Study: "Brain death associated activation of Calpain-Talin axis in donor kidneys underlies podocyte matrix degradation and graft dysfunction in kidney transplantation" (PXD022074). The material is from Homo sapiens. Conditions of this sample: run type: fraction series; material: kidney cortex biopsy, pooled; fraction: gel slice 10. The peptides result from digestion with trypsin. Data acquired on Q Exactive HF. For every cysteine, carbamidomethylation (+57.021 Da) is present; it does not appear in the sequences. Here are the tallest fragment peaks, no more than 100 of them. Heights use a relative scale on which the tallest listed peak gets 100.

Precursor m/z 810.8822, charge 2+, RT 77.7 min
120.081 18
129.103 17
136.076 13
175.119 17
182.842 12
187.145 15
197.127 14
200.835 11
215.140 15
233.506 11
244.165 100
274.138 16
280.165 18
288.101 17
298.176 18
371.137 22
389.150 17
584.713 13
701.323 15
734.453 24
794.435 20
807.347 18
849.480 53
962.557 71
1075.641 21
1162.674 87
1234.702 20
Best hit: (ac)-MNTLQAIWMMDPK (tentative, 40%)
Neutral mass: 1619.750 Da
Marked peaks: 244.165 -> y2 | 807.347 -> y6 | 288.101 -> b2 | 389.150 -> b3 | 701.323 -> b6 | 129.103 -> y1-H2O | 371.137 -> b3-H2O